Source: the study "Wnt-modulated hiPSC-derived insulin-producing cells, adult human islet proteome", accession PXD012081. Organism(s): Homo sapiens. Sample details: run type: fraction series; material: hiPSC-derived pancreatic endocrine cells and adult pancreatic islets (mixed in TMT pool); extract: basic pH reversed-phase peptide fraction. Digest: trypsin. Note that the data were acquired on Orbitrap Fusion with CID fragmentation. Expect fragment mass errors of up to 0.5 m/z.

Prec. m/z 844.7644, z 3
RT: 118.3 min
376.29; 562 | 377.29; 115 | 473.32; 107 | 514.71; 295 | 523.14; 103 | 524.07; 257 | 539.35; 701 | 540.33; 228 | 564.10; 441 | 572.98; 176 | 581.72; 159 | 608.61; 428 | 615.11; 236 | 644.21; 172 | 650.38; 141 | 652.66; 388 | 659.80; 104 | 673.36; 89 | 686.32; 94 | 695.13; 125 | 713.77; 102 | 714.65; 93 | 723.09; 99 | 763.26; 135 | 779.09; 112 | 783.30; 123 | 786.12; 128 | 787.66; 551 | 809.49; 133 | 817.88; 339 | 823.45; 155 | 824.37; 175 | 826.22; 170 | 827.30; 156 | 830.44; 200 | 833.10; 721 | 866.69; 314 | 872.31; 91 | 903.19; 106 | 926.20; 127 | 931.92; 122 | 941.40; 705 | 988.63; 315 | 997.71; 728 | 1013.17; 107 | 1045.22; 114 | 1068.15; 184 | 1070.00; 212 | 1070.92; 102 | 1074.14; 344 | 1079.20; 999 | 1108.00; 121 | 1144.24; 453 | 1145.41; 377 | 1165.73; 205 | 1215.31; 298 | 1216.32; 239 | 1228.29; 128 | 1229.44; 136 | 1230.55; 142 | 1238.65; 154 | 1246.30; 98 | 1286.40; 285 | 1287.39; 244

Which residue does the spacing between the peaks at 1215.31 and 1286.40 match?
The distance between the peaks is 71.09, which fits the residue mass of alanine (A), 71.04.

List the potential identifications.
[TMT6plex]-GAEDDLNTVAAGTM[Oxidation]TGMLYK[TMT6plex], confident, 98%

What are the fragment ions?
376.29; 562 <y1> | 377.29; 115 <y1 isotope> | 473.32; 107 <?> | 514.71; 295 <?> | 523.14; 103 <?> | 524.07; 257 <?> | 539.35; 701 <y2> | 540.33; 228 <y2 isotope> | 564.10; 441 <?> | 572.98; 176 <?> | 581.72; 159 <?> | 608.61; 428 <b10²⁺> | 615.11; 236 <?> | 644.21; 172 <?> | 650.38; 141 <?> | 652.66; 388 <?> | 659.80; 104 <?> | 673.36; 89 <?> | 686.32; 94 <?> | 695.13; 125 <y11²⁺> | 713.77; 102 <?> | 714.65; 93 <?> | 723.09; 99 <b13²⁺> | 763.26; 135 <?> | 779.09; 112 <?> | 783.30; 123 <y4> | 786.12; 128 <?> | 787.66; 551 <?> | 809.49; 133 <?> | 817.88; 339 <?> | 823.45; 155 <?> | 824.37; 175 <?> | 826.22; 170 <?> | 827.30; 156 <?> | 830.44; 200 <b6> | 833.10; 721 <?> | 866.69; 314 <?> | 872.31; 91 <?> | 903.19; 106 <?> | 926.20; 127 <?> | 931.92; 122 <b17-H2O²⁺> | 941.40; 705 <y6> | 988.63; 315 <b18-H2O²⁺> | 997.71; 728 <b18²⁺> | 1013.17; 107 <?> | 1045.22; 114 <b8> | 1068.15; 184 <?> | 1070.00; 212 <b19-H2O²⁺> | 1070.92; 102 <?> | 1074.14; 344 <?> | 1079.20; 999 <b19²⁺> | 1108.00; 121 <?> | 1144.24; 453 <b9> | 1145.41; 377 <b9 isotope> | 1165.73; 205 <?> | 1215.31; 298 <b10> | 1216.32; 239 <b10 isotope> | 1228.29; 128 <?> | 1229.44; 136 <y9-NH3> | 1230.55; 142 <?> | 1238.65; 154 <?> | 1246.30; 98 <?> | 1286.40; 285 <b11> | 1287.39; 244 <b11 isotope>

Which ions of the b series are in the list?
b6, b8, b9, b10, b11, b13, b18 and b19.